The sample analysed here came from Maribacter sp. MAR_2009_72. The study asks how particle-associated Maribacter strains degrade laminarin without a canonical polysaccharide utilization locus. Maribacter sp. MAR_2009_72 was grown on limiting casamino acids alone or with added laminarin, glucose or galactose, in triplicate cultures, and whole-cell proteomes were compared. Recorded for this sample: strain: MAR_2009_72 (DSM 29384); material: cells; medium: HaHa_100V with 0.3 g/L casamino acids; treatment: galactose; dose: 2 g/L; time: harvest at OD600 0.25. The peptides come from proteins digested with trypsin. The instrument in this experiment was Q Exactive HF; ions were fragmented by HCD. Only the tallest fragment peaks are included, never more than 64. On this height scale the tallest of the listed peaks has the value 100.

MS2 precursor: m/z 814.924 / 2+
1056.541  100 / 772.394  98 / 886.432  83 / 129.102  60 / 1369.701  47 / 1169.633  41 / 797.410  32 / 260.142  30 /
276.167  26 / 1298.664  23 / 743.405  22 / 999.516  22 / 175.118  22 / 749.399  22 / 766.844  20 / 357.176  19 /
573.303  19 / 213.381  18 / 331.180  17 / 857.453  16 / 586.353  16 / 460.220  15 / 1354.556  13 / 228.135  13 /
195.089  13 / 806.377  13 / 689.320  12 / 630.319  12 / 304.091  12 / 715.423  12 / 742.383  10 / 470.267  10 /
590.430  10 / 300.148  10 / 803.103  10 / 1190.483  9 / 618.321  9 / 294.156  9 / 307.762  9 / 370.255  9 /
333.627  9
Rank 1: MKAELGINPGSEQVR, 99%
Calculated mass: 1627.8352 Da; Bonds covered: 10 of 14; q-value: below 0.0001
Identified fragments:
175.12 → y1 +R
618.32 → y5
772.39 → y7 +PG
886.43 → y8 +N
999.52 → y9 +I
1056.54 → y10 +G
1169.63 → y11 +L
1298.66 → y12 +E
1369.70 → y13 +A
749.40 → y14²⁺ +K
260.14 → b2 +MK
331.18 → b3 +A
460.22 → b4 +E
573.30 → b5 +L
630.32 → b6 +G
743.41 → b7 +I
857.45 → b8 +N
228.14 → int IN
357.18 → int EQV